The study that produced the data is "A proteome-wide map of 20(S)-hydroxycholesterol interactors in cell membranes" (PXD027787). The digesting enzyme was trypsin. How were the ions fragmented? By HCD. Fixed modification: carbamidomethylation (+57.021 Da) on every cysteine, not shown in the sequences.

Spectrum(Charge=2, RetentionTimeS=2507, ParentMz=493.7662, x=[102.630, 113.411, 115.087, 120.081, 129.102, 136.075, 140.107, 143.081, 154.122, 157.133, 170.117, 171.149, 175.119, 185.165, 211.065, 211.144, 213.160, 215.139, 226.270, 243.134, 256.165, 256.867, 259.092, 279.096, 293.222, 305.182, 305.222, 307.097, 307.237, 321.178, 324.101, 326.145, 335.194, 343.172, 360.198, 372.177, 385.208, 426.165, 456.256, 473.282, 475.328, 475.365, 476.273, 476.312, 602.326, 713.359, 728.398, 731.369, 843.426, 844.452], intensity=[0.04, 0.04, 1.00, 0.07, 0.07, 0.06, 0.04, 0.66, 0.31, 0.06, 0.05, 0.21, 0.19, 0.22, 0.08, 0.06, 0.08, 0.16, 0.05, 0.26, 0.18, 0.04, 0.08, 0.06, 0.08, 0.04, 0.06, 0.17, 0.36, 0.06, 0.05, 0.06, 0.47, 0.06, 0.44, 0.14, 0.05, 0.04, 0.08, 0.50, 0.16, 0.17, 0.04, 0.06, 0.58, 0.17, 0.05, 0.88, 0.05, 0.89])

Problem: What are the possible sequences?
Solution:
* [Carbamyl]-VLEELGQR (confidence 90%)

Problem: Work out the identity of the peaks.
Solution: [(115.087, "a1+"), (143.081, "b1+"), (175.119, "y1+"), (215.139, "internal LE-CO"), (243.134, "internal LE"), (256.165, "b2+"), (259.092, "internal EE"), (343.172, "y3-NH3+"), (360.198, "y3+"), (372.177, "internal LEE"), (385.208, "b3+"), (456.256, "y4-NH3+"), (473.282, "y4+"), (602.326, "y5+"), (713.359, "y6-H2O+"), (731.369, "y6+"), (844.452, "y7+")]

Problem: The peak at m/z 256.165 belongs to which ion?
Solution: Assignment for m/z 256.165: b2+, i.e. the first 2 residues (VL), charge 1+.

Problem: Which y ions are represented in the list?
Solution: y1, y3, y4, y5, y6 and y7.

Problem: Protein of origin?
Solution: Heat shock protein 105 kDa (Hsph1, Q61699), residues 716 to 723.

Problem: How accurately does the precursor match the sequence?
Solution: Calculated m/z: 493.7669; error: -1.4 ppm.